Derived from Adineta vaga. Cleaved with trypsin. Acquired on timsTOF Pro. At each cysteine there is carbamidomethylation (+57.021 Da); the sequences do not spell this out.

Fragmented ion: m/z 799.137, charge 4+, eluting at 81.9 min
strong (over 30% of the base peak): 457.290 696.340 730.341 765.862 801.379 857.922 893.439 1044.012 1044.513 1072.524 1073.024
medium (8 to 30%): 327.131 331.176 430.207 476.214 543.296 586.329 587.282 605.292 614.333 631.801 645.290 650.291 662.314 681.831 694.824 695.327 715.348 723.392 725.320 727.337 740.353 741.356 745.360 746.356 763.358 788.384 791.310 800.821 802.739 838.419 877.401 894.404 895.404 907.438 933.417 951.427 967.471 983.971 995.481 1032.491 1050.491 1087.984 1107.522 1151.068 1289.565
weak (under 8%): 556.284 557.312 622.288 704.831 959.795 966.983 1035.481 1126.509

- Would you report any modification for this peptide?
  No, nothing to report.

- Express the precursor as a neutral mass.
  3192.519 Da, where the mass equals 4 times (m/z − 1.00728).

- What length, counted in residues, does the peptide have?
  The peptide is 31 residues long.

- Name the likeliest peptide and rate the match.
  1) LDAGTFGTMGVGPGFAIAAAVYCQDHEPGKR [99%]

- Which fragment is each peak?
  y4 at 457.29, internal PGFAIA at 557.31, y5 at 586.33, b6-H2O at 587.28, b6 at 605.29, y10(2+) at 645.29, b7 at 662.31, y11(2+) at 694.82, y19(3+) at 696.34, y20(3+) at 715.35, y6 at 723.39, y12(2+) at 730.34, b8-H2O at 745.36, b8 at 763.36, y13(2+) at 765.86, y14(2+) at 801.38, y7 at 838.42, y15(2+) at 857.92, y16(2+) at 893.44, b9 at 894.40, b9 isotope at 895.40, b10-H2O at 933.42, b10 at 951.43, y17(2+) at 966.98, y18(2+) at 995.48, b11-H2O at 1032.49, y19(2+) at 1044.01, y19(2+) isotope at 1044.51, b11 at 1050.49, y20(2+) at 1072.52, y20(2+) isotope at 1073.02, b12 at 1107.52, y9 at 1126.51, y10 at 1289.57

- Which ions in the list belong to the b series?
  b6, b7, b8, b9, b10, b11 and b12.

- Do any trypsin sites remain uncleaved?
  Number missed: 1, directly after K30.